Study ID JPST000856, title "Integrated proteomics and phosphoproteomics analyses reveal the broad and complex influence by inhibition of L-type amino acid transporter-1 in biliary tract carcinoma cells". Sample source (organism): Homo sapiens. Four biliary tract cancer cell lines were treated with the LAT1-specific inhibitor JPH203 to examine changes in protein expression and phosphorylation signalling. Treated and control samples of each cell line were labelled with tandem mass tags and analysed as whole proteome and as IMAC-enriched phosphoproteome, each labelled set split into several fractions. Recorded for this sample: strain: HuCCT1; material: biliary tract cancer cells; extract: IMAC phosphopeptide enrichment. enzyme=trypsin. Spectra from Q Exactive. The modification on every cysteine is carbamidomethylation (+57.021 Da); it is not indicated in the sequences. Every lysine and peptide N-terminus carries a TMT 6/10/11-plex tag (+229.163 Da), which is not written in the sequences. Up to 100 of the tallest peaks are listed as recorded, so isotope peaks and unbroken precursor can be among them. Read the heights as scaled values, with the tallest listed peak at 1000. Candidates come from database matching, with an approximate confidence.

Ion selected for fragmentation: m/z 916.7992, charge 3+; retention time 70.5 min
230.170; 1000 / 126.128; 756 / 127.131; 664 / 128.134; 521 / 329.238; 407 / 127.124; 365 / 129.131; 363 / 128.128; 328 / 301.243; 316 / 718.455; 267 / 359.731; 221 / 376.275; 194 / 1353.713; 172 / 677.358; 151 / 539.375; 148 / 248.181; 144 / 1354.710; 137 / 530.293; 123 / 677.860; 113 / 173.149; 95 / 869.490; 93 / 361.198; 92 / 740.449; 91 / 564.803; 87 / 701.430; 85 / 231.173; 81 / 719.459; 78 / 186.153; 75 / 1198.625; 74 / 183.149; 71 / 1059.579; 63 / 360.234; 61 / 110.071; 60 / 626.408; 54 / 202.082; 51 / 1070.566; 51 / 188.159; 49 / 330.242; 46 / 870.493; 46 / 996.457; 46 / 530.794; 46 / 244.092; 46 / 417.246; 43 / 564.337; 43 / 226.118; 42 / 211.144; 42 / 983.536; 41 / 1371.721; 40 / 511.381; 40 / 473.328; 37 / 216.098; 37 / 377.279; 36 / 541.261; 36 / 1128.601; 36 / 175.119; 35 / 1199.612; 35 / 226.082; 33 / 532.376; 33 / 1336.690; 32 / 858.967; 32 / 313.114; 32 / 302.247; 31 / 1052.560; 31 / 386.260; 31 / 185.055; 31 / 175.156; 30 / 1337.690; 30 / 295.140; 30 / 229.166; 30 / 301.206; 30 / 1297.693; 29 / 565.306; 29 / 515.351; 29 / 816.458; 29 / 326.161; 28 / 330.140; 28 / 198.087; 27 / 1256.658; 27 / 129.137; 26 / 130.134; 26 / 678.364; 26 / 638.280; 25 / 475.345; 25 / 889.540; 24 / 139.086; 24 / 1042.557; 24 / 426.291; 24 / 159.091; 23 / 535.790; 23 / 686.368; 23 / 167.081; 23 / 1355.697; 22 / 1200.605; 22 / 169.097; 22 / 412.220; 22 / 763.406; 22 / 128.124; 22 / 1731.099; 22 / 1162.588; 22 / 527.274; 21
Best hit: VPLSNENSQVPQS[+79.9663]PEDWRK (confidence 0.99)
Elemental formula: C111[13C]8H189N30[15N]2O40P | Error: +2.6 ppm | Explained intensity: 86% | Cleavages seen: 15 of 18 | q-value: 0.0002 | Protein match: Abnormal spindle-like microcephaly-associated protein (ASPM, Q8IZT6) | Position in protein: 413-431 | Species: Homo sapiens | Order not shown by the fragments: P11-S13, P14-E15
Fragment ions: reporter ion at 126.13 | reporter ion at 127.12 | reporter ion at 127.13 | reporter ion at 128.12 | reporter ion at 128.13 | reporter ion at 128.13 | reporter ion at 129.13 | reporter ion at 129.14 | reporter ion at 130.13 | imm W at 159.09 | int PL-CO at 183.15 | int SQ-H2O at 198.09 | int SN at 202.08 | int PL at 211.14 | int SQ at 216.10 | int NE-H2O at 226.08 | int PQ at 226.12 | cleaved tag at 230.17 | cleaved tag iso1 at 231.17 | int NE at 244.09 | a1+ at 301.24 | a1+ iso1 at 302.25 | b1+ at 329.24 | int NSQ at 330.14 | b1+ iso1 at 330.24 | y3++ at 359.73 | y3++ iso1 at 360.23 | y1+ at 376.28 | y1+ iso1 at 377.28 | int PLSN at 412.22 | y4++ at 417.25 | b2+ at 426.29 | a3+ at 511.38 | y2-NH3+ at 515.35 | y6++ at 530.29 | y6++ iso1 at 530.79 | y2+ at 532.38 | b3+ at 539.38 | int PLSNE at 541.26 | y7-H3PO4++ at 564.80 | y7-H3PO4++ iso1 at 565.31 | b4+ at 626.41 | y9-H3PO4++ at 677.36 | y9-H3PO4++ iso1 at 677.86 | y9-H3PO4++ iso2 at 678.36 | y3-NH3+ at 701.43 | y3+ at 718.46 | y3+ iso1 at 719.46 | b5+ at 740.45 | y4-NH3+ at 816.46 | b6+ at 869.49 | b6+ iso1 at 870.49 | b7+ at 983.54 | y14-NH3++ at 996.46 | y6-NH3+ at 1042.56 | b8-H2O+ at 1052.56 | y6+ at 1059.58 | b8+ at 1070.57 | y7-H3PO4+ at 1128.60 | b9+ at 1198.63 | y8-H3PO4+ at 1256.66 | b10+ at 1297.69 | y9-H3PO4+ at 1353.71 | y9-H3PO4+ iso1 at 1354.71